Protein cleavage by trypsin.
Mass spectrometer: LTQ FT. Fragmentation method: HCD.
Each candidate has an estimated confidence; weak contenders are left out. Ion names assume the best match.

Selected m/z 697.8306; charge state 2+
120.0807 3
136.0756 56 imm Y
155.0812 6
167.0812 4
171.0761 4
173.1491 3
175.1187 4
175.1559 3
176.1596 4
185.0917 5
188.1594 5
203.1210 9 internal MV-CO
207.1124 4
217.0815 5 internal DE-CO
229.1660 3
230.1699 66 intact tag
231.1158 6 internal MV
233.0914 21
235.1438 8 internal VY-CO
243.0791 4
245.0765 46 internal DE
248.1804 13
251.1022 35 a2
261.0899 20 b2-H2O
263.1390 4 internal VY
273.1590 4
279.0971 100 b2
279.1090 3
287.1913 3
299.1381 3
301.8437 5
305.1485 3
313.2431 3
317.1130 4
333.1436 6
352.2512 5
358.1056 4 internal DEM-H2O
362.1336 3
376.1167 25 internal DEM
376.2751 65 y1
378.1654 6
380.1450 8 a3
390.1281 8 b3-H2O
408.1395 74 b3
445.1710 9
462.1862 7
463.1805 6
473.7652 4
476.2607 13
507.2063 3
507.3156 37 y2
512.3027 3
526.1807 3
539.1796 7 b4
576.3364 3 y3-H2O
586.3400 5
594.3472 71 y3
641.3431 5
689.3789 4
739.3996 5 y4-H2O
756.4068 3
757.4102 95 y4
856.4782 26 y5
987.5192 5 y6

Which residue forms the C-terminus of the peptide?
That is lysine (K).

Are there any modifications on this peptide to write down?
Yes (a TMT 6/10/11-plex tag on K9).

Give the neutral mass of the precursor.
That works out to 1393.647 Da: (m/z − 1.00728) × 2.

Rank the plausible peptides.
{"YDEMVYSMK[+229.1629]": "99%"}

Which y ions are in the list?
y1, y2, y3, y4, y5 and y6.

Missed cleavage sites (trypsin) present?
There are none.